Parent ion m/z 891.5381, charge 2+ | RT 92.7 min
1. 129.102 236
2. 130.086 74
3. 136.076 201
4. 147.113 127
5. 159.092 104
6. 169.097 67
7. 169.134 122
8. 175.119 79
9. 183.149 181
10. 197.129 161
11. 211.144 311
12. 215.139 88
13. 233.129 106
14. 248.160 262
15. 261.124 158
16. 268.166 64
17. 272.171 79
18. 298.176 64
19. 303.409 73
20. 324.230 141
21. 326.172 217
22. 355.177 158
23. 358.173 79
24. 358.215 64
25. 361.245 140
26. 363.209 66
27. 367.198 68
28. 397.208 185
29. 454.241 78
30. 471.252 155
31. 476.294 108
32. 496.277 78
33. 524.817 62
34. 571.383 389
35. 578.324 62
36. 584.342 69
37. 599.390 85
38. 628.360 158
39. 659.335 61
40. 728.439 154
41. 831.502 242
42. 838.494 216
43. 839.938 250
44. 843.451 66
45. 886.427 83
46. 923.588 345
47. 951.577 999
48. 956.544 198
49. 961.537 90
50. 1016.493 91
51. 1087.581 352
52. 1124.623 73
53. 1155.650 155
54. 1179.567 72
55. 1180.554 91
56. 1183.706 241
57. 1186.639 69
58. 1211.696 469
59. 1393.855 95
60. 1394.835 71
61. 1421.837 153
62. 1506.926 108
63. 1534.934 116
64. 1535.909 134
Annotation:
y1-18 129.102
y1-17 130.086
imm. Y 136.076
y1 147.113
y2 248.160
internal PVA 268.166
internal PLI 324.230
y3 361.245
b8^2 476.294
b9^2 524.817
y5 571.383
internal PLIPY 584.342
b5 628.360
y7 831.502
b7 838.494
a8 923.588
b8 951.577
a10 1183.706
b10 1211.696
b12 1421.837
a13 1506.926
b13 1534.934
Putative peptide: [+57.0215]-RFPVAPLIPYPLITK
Estimated probability: 0.25
Runners-up: something else, 0.75
Measured neutral mass: 1781.062 Da

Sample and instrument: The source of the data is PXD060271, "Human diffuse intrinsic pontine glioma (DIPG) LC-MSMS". The material is from Homo sapiens. Sample details: material: cells; extract: anti-Flag immunoprecipitation. Proteins were subjected to digestion with trypsin. Instrument = Q Exactive HF; fragmentation = HCD.